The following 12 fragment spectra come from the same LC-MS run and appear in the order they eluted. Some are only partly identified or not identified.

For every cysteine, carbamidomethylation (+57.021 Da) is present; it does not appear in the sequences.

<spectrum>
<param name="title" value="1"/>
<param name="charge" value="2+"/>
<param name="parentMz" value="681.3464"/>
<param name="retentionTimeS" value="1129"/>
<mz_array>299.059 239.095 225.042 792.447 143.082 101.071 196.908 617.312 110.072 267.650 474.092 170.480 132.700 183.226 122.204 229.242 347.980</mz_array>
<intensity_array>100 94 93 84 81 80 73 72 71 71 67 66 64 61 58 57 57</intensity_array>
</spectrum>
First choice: unidentified
Neutral mass: 1360.678 Da

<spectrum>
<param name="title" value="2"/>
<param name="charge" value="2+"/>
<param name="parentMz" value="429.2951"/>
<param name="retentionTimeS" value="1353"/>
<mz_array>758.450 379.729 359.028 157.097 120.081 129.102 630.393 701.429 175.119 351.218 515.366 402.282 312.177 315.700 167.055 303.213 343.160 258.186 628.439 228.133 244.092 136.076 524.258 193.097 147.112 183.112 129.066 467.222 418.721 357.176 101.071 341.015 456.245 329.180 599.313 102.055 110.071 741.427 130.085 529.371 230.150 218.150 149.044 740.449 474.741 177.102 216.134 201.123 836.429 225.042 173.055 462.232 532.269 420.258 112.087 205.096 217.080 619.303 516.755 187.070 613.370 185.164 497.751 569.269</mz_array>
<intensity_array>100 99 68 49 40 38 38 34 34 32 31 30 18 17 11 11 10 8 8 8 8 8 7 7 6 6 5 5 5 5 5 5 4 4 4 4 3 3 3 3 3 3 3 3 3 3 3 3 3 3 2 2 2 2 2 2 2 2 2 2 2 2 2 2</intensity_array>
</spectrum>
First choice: TKVVVIAK
Estimated confidence: unlikely
Neutral mass: 856.576 Da
Ion assignments:
- 129.102: y1-18
- 628.439: y6
- 147.112: y1
- 130.085: y1-17
- 529.371: y5
- 230.150: b2
- 218.150: y2
- 201.123: y2-17
Probably mixed in: VGADIVKR (2+), giving b2 157.097, y1 175.119, b3 228.133, y2 303.213, b4 343.160, y3 402.282, b5 456.245, y4 515.366, y5 630.393, y6 701.429, y7 758.450

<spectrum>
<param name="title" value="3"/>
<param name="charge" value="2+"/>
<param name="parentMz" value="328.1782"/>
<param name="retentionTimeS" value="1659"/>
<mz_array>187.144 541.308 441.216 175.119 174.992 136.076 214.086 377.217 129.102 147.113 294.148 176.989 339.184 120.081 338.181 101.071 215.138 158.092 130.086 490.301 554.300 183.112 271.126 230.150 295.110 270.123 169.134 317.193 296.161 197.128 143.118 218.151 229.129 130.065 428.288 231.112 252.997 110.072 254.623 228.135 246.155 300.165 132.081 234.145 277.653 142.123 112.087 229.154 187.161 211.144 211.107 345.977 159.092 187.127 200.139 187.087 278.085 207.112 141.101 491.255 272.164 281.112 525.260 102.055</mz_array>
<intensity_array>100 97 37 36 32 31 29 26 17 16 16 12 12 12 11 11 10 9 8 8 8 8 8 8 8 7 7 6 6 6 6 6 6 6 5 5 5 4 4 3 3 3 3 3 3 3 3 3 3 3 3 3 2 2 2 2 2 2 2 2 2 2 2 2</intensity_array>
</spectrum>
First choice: no reliable match
Neutral mass: 654.342 Da

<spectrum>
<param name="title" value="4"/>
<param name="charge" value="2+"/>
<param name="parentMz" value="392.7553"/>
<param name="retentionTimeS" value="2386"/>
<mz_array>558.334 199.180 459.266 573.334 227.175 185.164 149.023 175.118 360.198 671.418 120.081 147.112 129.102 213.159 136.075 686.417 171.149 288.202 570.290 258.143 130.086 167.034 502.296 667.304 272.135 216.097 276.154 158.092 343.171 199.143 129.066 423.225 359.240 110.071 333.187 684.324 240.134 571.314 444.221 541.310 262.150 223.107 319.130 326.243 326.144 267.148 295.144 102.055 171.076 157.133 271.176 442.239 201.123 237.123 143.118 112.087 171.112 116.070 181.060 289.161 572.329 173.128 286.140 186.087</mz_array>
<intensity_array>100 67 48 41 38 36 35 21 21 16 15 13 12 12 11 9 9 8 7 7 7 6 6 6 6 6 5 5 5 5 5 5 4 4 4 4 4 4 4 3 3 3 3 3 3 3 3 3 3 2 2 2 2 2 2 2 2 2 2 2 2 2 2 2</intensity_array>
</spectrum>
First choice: LLVVANR
Estimated confidence: probable
Backbone bonds with an ion: 6 of 6
Neutral mass: 783.496 Da
Ion assignments:
- 558.334: y5
- 199.180: a2
- 459.266: y4
- 227.175: b2
- 185.164: internal-LV-28
- 175.118: y1
- 360.198: y3
- 671.418: y6
- 213.159: internal-LV
- 171.149: internal-VV-28
- 272.135: y2-17
- 158.092: y1-17
- 343.171: y3-17
- 199.143: internal-VV
- 541.310: y5-17
- 326.243: b3
- 442.239: y4-17
- 143.118: internal-VA-28
- 112.087: immonium R-17
- 171.112: internal-VA
- 289.161: y2
- 186.087: internal-AN

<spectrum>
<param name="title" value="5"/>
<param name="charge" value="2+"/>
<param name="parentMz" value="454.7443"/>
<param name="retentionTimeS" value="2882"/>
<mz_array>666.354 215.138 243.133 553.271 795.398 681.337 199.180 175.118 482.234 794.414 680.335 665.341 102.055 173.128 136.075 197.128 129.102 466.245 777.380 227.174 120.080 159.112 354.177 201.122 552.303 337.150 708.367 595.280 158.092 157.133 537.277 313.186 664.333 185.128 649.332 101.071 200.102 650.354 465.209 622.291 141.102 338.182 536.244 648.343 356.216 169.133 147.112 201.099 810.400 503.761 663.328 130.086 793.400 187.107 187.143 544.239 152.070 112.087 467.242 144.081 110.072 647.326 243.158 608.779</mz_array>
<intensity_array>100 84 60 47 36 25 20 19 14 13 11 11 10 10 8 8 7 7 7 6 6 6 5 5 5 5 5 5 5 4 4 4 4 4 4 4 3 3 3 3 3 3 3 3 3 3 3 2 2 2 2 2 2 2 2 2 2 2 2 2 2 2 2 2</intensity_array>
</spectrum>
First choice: no confident match
Neutral mass: 907.474 Da

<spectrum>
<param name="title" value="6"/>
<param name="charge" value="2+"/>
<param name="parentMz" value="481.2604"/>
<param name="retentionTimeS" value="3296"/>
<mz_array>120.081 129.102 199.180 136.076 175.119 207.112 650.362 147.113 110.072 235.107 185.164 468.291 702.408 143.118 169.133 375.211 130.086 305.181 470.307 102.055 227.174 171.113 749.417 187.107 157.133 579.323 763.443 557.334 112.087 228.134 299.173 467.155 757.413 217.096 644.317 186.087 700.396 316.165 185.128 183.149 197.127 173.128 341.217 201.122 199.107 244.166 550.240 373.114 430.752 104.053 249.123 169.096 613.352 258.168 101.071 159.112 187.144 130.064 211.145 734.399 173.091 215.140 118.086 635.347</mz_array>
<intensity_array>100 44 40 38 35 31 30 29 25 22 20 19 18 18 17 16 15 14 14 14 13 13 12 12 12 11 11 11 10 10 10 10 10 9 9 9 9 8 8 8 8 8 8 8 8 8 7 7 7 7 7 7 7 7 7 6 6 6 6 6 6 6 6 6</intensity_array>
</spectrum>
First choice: unassigned
Neutral mass: 960.506 Da

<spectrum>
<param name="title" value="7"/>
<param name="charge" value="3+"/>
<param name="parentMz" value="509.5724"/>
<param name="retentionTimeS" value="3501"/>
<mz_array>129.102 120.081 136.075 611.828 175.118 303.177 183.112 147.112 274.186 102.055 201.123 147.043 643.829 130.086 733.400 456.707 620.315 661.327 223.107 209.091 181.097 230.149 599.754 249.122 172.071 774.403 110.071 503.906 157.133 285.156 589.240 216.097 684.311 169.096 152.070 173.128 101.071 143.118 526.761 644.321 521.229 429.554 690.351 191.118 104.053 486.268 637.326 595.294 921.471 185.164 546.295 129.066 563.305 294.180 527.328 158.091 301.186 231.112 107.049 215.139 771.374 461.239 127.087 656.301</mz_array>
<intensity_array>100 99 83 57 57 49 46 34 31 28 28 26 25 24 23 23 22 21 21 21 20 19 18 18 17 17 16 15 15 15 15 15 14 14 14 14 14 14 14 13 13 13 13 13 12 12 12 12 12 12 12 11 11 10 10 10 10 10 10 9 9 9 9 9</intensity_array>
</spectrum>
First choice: (pyro)-QPSYM(ox)FLDKDQR
Estimated confidence: possible
Neutral mass: 1525.695 Da
Ion assignments:
- 120.081: immonium F
- 136.075: immonium Y
- 175.118: y1
- 303.177: y2
- 661.327: y5
- 209.091: b2
- 181.097: a2
- 774.403: y6
- 101.071: immonium Q
- 104.053: immonium M
- 921.471: y7
- 546.295: y4
- 158.091: y1-17
- 461.239: y7^2

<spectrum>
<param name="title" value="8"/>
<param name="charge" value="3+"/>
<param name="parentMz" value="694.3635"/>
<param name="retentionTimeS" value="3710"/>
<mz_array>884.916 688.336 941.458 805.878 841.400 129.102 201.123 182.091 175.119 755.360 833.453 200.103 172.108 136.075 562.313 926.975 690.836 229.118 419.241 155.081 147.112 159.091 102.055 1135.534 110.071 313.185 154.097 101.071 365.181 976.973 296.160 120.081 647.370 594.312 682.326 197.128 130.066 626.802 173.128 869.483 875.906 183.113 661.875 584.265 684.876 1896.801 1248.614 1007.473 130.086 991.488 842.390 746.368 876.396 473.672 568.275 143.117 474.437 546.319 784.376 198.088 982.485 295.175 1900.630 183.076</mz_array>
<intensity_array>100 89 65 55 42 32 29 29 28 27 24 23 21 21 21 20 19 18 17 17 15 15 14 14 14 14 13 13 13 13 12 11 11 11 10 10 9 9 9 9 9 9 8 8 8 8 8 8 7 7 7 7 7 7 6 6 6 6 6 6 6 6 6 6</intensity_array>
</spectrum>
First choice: VEAALHEQEQIWTAAEKK
Estimated confidence: probable
Backbone bonds with an ion: 8 of 17
Species: Marchantia polymorpha
Neutral mass: 2080.069 Da
Ion assignments:
- 129.102: y1-18
- 201.123: a2
- 833.453: y7
- 926.975: y16^2
- 229.118: b2
- 147.112: y1
- 159.091: immonium W
- 102.055: immonium E
- 1135.534: b10
- 110.071: immonium H
- 101.071: immonium Q
- 647.370: y6
- 1248.614: b11
- 1007.473: b9
- 130.086: y1-17
- 991.488: y17^2
- 568.275: b10^2
- 546.319: y5
- 982.485: y17-18^2

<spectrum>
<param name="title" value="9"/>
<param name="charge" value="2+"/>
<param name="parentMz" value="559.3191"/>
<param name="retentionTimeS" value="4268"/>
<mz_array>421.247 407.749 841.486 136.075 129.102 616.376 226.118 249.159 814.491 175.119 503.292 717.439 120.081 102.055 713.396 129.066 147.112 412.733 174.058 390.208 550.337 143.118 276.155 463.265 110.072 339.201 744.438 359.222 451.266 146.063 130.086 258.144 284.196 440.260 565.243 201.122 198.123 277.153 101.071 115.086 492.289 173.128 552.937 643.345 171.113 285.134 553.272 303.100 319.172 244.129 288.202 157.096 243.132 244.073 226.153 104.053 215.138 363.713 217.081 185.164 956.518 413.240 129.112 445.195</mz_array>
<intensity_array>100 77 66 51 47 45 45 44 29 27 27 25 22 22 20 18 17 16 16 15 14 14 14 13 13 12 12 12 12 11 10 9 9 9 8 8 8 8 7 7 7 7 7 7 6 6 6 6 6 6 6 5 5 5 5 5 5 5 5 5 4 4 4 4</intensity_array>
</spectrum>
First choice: YLPQLIASGR
Estimated confidence: probable
Backbone bonds with an ion: 7 of 9
Neutral mass: 1116.624 Da
Ion assignments:
- 421.247: y8^2
- 841.486: y8
- 136.075: immonium Y
- 616.376: y6
- 249.159: a2
- 175.119: y1
- 503.292: y5
- 412.733: y8-17^2
- 390.208: y4
- 339.201: internal-LPQ
- 744.438: y7
- 277.153: b2
- 101.071: immonium Q
- 319.172: y3
- 363.713: y7-18^2
- 129.112: immonium R

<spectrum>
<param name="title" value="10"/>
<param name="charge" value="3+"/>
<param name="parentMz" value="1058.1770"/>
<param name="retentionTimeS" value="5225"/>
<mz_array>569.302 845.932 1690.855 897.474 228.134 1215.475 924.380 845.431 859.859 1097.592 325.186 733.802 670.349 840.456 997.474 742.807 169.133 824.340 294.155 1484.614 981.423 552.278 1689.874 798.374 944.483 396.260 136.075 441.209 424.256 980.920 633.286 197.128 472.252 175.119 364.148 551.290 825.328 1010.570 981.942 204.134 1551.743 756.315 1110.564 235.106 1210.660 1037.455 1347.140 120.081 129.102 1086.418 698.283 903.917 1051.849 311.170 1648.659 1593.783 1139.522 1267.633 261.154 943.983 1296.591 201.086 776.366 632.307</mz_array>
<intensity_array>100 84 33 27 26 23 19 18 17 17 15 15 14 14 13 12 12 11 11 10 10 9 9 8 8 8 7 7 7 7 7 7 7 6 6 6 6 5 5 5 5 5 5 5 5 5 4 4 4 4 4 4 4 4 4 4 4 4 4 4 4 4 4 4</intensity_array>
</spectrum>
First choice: no confident match
Neutral mass: 3171.509 Da

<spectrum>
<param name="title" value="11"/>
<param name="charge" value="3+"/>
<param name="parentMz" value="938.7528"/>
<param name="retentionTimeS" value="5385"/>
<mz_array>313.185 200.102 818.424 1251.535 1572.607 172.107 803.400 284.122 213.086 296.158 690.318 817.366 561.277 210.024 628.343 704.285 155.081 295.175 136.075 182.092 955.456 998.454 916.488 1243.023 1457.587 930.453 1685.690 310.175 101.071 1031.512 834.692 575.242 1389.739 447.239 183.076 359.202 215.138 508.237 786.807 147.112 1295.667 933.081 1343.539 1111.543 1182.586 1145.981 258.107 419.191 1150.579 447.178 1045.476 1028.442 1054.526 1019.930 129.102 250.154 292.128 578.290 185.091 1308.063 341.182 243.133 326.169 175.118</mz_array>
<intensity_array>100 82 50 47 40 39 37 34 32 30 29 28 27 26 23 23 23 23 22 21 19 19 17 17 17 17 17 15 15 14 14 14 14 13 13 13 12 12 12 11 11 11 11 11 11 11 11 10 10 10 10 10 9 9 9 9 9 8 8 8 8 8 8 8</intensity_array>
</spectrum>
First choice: no peptide assigned
Neutral mass: 2813.237 Da

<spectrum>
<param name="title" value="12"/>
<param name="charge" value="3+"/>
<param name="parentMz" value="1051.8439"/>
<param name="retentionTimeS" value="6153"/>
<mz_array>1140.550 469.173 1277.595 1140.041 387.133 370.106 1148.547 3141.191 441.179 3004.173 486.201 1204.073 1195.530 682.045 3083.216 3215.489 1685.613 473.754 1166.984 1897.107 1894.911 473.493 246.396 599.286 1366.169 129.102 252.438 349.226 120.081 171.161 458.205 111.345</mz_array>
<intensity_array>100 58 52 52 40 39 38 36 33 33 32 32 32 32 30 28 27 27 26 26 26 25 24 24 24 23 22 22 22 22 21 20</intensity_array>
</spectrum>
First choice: no confident match
Neutral mass: 3152.510 Da

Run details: Organism(s): Marchantia polymorpha. Conditions of this sample: run type: fraction series; material: thallus with rhizoids; pooled conditions: Tak-1, Tak-2, Mpfer-1, Mpmri-1; extract: strong cation exchange fractionation; fraction: SCX fraction 8. Proteins were proteolysed with trypsin. Acquisition details: instrument Q Exactive Plus, fragmentation HCD.